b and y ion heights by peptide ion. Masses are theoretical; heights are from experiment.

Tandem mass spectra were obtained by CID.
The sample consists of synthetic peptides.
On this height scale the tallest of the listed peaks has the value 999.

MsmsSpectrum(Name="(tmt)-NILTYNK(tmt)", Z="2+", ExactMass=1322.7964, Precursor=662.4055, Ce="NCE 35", peak_mz=np.array([344.213,376.276,457.297,490.319,490.803,570.381,653.382,671.429,754.430,834.492,867.514,948.535,980.598]), intensity=np.array([589,300,849,370,60,679,969,210,909,170,999,200,350]), ann=["b1","y1","b2","y2","y6++","b3","y3","b4","y4","b5","y5","b6","y6"])

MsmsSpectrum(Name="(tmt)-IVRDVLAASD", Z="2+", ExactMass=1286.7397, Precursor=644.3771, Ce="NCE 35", peak_mz=np.array([221.077,292.114,343.254,363.151,406.763,442.323,463.305,476.235,498.824,534.342,575.304,577.858,598.424,713.451,812.519,846.432,925.603,945.500,996.640,1067.677]), intensity=np.array([80,20,80,20,100,60,270,40,689,999,50,639,60,180,80,30,140,130,170,150]), ann=["y2","y3","b1","y4","b5++","b2","b6++","y5","b7++","b8++","y6","b9++","b3","b4","b5","y8","b6","y9","b7","b8"])

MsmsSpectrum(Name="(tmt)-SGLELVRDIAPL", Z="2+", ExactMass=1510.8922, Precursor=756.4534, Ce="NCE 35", peak_mz=np.array([229.155,300.192,317.202,374.224,487.308,492.806,528.303,550.319,569.845,598.356,606.861,616.350,642.380,684.404,690.906,729.434,783.472,828.503,896.556,984.604,1025.599,1099.631,1138.683,1195.704,1212.715,1283.752]), intensity=np.array([110,30,50,70,110,140,10,999,20,30,460,340,829,130,200,280,110,160,260,30,130,70,50,180,100,480]), ann=["y2","y3","b1","b2","b3","b7++","y5","b8++","y10++","y11++","b9++","b4","b10++","y6","b11++","b5","y7","b6","y8","b7","y9","b8","y10","y11","b9","b10"])

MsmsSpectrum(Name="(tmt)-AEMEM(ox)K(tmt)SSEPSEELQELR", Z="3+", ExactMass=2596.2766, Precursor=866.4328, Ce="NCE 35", peak_mz=np.array([288.203,658.388,749.370,787.431,970.455,1100.558,1155.548]), intensity=np.array([200,200,799,200,400,999,599]), ann=["y2","y5","b9++","y6","b13++","y9","b16++"])

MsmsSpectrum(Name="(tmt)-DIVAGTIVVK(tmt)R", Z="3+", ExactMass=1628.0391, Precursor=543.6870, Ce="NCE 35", peak_mz=np.array([175.119,266.692,316.226,345.197,365.760,422.303,458.281,472.826,501.337,532.377,536.856,557.350,586.390,628.387,631.445,642.932,685.408,727.971,730.514,786.456,843.598,899.540,998.608,1001.667,1072.704,1097.677,1171.772]), intensity=np.array([170,10,30,270,50,60,220,90,130,110,90,240,370,180,120,849,120,999,160,310,40,150,80,60,80,30,20]), ann=["y1","y2++","y3++","b1","y4++","y5++","b2","y6++","y7++","y2","y8++","b3","y9++","b4","y3","y10++","b5","b10++","y4","b6","y5","b7","b8","y7","y8","b9","y9"])

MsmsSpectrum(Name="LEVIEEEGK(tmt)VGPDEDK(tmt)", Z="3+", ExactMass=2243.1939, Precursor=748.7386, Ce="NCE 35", peak_mz=np.array([243.134,342.202,376.276,416.716,445.227,455.286,491.303,494.761,584.329,620.345,628.850,673.390,678.385,701.901,706.895,713.372,735.372,755.422,766.422,812.935,830.943,832.425,842.414,877.456,889.446,895.465,899.436,934.970,952.007,988.515,1001.541,1256.694,1355.762,1412.783]), intensity=np.array([30,60,120,110,100,30,70,40,50,100,769,100,649,250,240,90,60,10,130,30,200,410,70,60,999,240,50,30,100,200,50,30,50,40]), ann=["b2","b3","y1","y5++","y6++","b4","y2","y7++","b5","y3","b9++","y8++","b10++","y9++","b11++","b6","y4","b12++","y10++","b13++","y11++","y5","b7","b14++","y6","y12++","b8","b15++","y13++","y7","y14++","b9","b10","b11"])

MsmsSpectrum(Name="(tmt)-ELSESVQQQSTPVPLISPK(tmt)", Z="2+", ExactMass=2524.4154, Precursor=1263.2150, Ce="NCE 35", peak_mz=np.array([359.213,376.276,472.297,473.328,559.329,560.361,673.445,688.371,775.404,786.529,874.472,883.581,982.650,1002.531,1079.703,1084.112,1130.589,1180.750,1267.782,1345.680,1395.841,1446.727,1523.899,1543.780,1642.849,1651.958,1739.901,1751.026,1838.058,1852.985,1966.069,1967.101]), intensity=np.array([20,110,80,480,70,490,140,130,160,20,150,999,20,230,729,10,240,130,30,170,90,490,90,20,829,110,10,40,80,140,410,240]), ann=["b1","y1","b2","y2","b3","y3","y4","b4","b5","y5","b6","y6","y7","b7","y8","y18++","b8","y9","y10","b10","y11","b11","y12","b12","b13","y13","b14","y14","y15","b15","b16","y16"])

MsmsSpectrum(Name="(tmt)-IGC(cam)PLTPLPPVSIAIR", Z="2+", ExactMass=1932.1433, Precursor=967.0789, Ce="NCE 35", peak_mz=np.array([343.254,359.240,400.276,472.324,531.837,559.356,560.306,657.359,658.425,687.429,755.477,770.443,852.530,871.491,1062.667,1081.628,1163.715,1276.799,1373.851,1374.802,1461.834,1533.882,1574.918,1590.904,1645.955,1759.039]), intensity=np.array([100,10,90,20,250,50,380,40,10,10,50,280,460,559,999,460,270,40,679,370,20,50,20,220,30,50]), ann=["b1","y3","b2","y4","y10++","y5","b3","b4","y6","y13++","y7","b5","y8","b6","y10","b8","y11","y12","y13","b11","b12","y14","b13","y15","b14","b15"])

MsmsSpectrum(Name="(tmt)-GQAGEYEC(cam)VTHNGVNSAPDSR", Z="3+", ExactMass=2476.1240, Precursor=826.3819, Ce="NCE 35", peak_mz=np.array([262.151,273.138,377.178,415.250,451.720,474.231,486.287,543.309,545.268,577.271,627.795,632.300,672.351,677.329,731.335,746.343,757.344,788.357,816.867,835.415,845.411,866.402,902.433,903.397,923.423,964.457,966.939,967.919,1002.458,1016.476,1031.948,1050.984,1108.497,1124.488,1152.013,1153.534,1223.556,1254.582,1324.604,1353.651,1461.663,1575.706]), intensity=np.array([220,10,20,30,30,140,40,40,80,90,50,120,250,30,150,300,110,340,559,110,60,180,180,100,130,250,110,20,160,200,20,190,999,140,170,120,120,70,110,20,30,10]), ann=["y2","y5++","y3","b2","y9++","y4","b3","b4","y5","y11++","y12++","y6","b5","y13++","b11++","y7","y14++","b12++","b13++","b6","y8","b14++","y9","y16++","b15++","b7","b16++","y17++","b17++","y10","y19++","b18++","b19++","b8","b20++","y11","b9","y12","b10","y13","b11","b12"])

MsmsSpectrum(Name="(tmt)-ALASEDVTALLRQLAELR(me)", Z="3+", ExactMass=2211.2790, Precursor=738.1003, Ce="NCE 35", peak_mz=np.array([301.207,302.219,414.291,485.328,502.298,572.361,598.877,615.382,698.935,701.403,743.441,756.449,799.459,816.430,856.001,864.486,891.520,900.005,915.498,956.041,1012.626,1016.546,1087.583,1200.667]), intensity=np.array([30,190,40,50,20,20,10,20,170,40,20,50,40,230,80,50,140,90,30,999,130,10,20,10]), ann=["b1","y2","b2","b3","y4","b4","y10++","y5","y12++","b5","y6","y13++","b13++","b6","b14++","y15++","b15++","y16++","b7","b16++","y8","b8","b9","b10"])

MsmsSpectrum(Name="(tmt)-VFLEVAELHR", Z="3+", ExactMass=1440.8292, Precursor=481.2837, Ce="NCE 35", peak_mz=np.array([156.593,175.119,213.135,277.656,312.178,313.174,329.239,362.709,425.262,427.230,476.307,554.305,557.306,589.391,625.342,634.366,718.434,724.410,817.502,853.453,888.539,1017.582,1130.666]), intensity=np.array([20,90,30,30,240,260,100,380,380,120,120,649,10,430,879,180,999,240,330,60,60,70,30]), ann=["y2++","y1","y3++","y4++","y2","y5++","b1","y6++","y3","y7++","b2","y4","y9++","b3","y5","b9++","b4","y6","b5","y7","b6","b7","b8"])